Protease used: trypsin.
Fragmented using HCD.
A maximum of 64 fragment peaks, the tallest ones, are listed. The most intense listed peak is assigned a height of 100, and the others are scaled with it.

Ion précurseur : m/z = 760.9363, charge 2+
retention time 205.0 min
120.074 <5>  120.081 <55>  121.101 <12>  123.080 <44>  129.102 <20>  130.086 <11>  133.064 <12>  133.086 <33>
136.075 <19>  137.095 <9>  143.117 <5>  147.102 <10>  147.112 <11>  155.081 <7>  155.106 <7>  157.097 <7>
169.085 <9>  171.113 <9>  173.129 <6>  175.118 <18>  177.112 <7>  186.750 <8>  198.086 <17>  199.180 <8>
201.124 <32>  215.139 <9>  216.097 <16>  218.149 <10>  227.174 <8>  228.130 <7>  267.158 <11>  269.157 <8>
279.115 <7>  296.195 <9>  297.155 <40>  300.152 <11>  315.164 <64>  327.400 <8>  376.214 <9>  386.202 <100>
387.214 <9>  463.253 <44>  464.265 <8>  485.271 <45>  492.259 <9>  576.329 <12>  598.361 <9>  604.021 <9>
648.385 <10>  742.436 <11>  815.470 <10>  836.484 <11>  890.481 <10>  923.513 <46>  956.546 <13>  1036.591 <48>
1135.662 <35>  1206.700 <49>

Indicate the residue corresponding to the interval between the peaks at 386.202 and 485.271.
A residue mass of 99.068, that of valine (V), matches the observed gap of 99.069.

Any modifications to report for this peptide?
Yes. Reportable: carbamylation on the N-terminus.

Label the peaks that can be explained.
147.112 (y1), 218.149 (y2), 376.214 (y4), 463.253 (y5), 576.329 (y6), 836.484 (y8), 923.513 (y9), 1036.591 (y10), 1135.662 (y11), 1206.700 (y12), 216.097 (b2), 315.164 (b3), 386.202 (b4), 485.271 (b5), 598.361 (b6), 129.102 (y1-H2O), 130.086 (y1-NH3), 201.124 (y2-NH3), 198.086 (b2-H2O), 297.155 (b3-H2O), 143.117 (int(VA-CO)), 171.113 (int(VA)), 199.180 (int(IL-CO)), 227.174 (int(IL)), 120.081 (imm. F)

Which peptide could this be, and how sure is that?
(+43.01)-ATVAVLSFILSSAAK
Confidence in the match: 0.99